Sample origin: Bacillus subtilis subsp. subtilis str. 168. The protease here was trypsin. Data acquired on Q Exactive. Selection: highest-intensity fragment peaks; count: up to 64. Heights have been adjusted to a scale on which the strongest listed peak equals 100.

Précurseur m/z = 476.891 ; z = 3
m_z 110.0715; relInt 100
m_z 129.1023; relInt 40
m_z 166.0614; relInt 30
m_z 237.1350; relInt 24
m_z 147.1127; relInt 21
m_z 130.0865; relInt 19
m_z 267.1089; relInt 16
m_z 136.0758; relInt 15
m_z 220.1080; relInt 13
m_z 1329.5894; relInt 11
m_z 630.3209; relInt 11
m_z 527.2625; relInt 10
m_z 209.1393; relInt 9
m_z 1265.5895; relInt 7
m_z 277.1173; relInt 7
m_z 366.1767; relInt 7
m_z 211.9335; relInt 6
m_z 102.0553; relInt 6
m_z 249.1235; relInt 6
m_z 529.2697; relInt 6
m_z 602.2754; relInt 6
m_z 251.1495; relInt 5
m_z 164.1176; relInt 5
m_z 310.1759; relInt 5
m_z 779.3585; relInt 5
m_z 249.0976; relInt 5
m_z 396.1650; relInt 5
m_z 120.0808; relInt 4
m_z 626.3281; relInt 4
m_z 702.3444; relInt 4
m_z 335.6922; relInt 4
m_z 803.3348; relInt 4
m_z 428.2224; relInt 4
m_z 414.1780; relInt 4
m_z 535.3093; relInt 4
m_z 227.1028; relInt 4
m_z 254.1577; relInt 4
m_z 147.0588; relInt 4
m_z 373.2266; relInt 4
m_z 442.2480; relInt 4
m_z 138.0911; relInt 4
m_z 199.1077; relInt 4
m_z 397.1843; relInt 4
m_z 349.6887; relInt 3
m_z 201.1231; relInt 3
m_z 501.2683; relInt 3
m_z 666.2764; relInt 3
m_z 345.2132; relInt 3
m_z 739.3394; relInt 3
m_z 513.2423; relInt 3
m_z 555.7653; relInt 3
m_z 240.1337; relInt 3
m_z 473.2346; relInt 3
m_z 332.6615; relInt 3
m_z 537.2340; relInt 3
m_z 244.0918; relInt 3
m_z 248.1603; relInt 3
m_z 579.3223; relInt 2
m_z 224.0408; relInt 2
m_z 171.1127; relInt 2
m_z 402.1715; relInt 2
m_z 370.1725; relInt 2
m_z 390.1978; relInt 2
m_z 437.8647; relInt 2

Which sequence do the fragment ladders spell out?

The neutral mass calculated from the precursor m/z 476.891 and charge 3+ is 1427.651 Da.

The y ladder begins at 19.018 (water plus a proton) and is read from the C-terminus:
y1 147.1127: +128.0949 = K
y3 390.1978: +243.0851 = a gap that may be D + Q, or E + N, or G + W (this step gives no order)
y4 537.2340: +147.0362 = M(+15.99)
y5 666.2764: +129.0424 = E
y6 803.3348: +137.0584 = H
y? 1329.5894: +526.2546 = a gap of unknown composition
Step from the final y ion to the whole peptide (MH+): 99.07 = V

Reading from the N-terminal end, the b series starts at a proton (1.007):
b2 237.1350: +236.1277 = a gap that may be H + V (this step gives no order)
b3 366.1767: +129.0417 = E
b4 513.2423: +147.0656 = F
b5 626.3281: +113.0858 = L/I

Given the precursor mass, the b ion at 237.1350 and the y ion at 1329.5894 break bonds that are 137.06 apart: H

Reading, N- to C-terminus: VHEFLHEM[Oxidation][243.0851 Da]K (unresolved stretches are given as masses). Leu and Ile weigh the same, so both are written L.

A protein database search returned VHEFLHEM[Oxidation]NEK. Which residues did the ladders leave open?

243.0851 Da is NE, whose residues add up to 243.086.
The whole peptide comes to 1427.650 Da, against 1427.651 measured.

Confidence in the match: 0.99
What each peak is:
y1 +K	147.1127
y3 +NE	390.1978
y4 +M[Oxidation]	537.2340
y5 +E	666.2764
y6 +H	803.3348
y6^2+	402.1715
y10	1329.5894
b2 +VH	237.1350
b3 +E	366.1767
b4 +F	513.2423
b5 +L	626.3281
y1-18	129.1023
y1-17	130.0865
y4-64	473.2346
y5-64	602.2754
y6-64	739.3394
y6-64^2+	370.1725
y10-64	1265.5895
a2	209.1393
internal-NE	244.0918
internal-HE-18	249.0976
internal-EF-28	249.1235
internal-LH	251.1495
internal-HE	267.1089
internal-EF	277.1173
internal-HEF-18	396.1650
internal-HEF	414.1780
internal-HEFL	527.2625
Imm-E	102.0553
Imm-H	110.0715
Imm-F	120.0808